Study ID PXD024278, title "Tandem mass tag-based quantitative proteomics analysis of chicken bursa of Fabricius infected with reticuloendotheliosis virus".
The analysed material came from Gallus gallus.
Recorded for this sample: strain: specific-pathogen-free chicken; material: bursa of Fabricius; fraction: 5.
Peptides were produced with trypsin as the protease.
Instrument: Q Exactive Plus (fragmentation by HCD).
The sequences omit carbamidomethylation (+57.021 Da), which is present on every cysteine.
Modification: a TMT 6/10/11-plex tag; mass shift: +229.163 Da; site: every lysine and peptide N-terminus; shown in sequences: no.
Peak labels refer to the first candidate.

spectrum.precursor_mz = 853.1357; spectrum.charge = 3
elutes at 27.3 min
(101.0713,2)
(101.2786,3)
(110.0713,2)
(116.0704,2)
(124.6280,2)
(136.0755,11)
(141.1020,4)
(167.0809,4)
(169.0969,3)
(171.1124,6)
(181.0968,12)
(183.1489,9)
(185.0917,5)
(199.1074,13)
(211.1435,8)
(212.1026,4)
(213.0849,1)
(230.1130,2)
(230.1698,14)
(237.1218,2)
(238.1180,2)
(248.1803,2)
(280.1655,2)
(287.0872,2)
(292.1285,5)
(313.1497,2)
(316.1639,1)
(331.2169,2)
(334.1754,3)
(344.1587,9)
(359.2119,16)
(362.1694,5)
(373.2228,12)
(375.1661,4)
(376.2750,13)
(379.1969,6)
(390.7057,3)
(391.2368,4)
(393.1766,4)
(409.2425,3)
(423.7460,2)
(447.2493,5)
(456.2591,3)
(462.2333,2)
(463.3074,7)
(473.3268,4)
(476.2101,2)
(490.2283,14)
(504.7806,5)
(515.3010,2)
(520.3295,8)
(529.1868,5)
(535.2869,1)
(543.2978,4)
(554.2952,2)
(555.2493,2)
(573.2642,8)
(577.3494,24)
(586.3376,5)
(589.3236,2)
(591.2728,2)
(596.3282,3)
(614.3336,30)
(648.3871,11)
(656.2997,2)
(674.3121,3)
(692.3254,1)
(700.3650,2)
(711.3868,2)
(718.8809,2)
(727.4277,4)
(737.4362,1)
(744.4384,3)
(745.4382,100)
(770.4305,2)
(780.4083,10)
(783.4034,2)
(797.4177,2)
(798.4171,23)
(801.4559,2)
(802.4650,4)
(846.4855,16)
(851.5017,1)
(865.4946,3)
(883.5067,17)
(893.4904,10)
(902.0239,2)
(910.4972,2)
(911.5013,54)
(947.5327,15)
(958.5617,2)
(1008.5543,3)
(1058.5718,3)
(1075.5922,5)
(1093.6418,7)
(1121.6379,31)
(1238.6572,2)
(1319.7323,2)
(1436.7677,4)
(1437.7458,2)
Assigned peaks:
y1: 376.2750
y2: 463.3074
y3: 520.3295
y4: 577.3494
y5: 648.3871
y6: 745.4382
y6²⁺: 373.2228
y7: 846.4855
y7²⁺: 423.7460
y8: 947.5327
y9: 1075.5922
y10: 1238.6572
y12: 1436.7677
y12²⁺: 718.8809
b1: 359.2119
b3: 543.2978
b4: 614.3336
b5: 711.3868
b6: 798.4171
b7: 911.5013
b8: 1008.5543
b9: 1121.6379
b11: 1319.7323
y6-H2O: 727.4277
y9-NH3: 1058.5718
b4-H2O: 596.3282
b6-H2O: 780.4083
b7-H2O: 893.4904
a1: 331.2169
a3: 515.3010
a4: 586.3376
a7: 883.5067
a9: 1093.6418
internal AP-CO: 141.1020
internal PS-H2O: 167.0809
internal AP: 169.0969
internal PT-CO: 171.1124
internal PT-H2O: 181.0968
internal IP-CO: 183.1489
internal PS: 185.0917
internal PT: 199.1074
internal IP: 211.1435
internal QT-H2O: 212.1026
internal QT: 230.1130
internal YQ: 292.1285
internal PTY-H2O: 344.1587
internal PTY: 362.1694
internal TYQ-H2O: 375.1661
internal TYQ: 393.1766
internal PLPT: 409.2425
internal PTYQ: 490.2283
internal PTYQT: 591.2728
internal PTYQTT: 692.3254
internal PLPTYQ: 700.3650
imm. Q: 101.0713
imm. Y: 136.0755
intact tag: 230.1698
Candidate: EPSAPSIPLPTYQTTPAGGSK
Chance of being right: 0.99
Not ruled out: -
PTMs: only the fixed ones | Molecular formula: C109[13C]8H187N25[15N]2O36 | Mass error: +0.5 ppm | Intensity explained: 84% | Bonds covered: 18 of 20 | From protein: Programmed cell death 6-interacting protein (PDCD6IP, Q5ZJ70) | Location: 720-740 | Observed mass: 2556.385 Da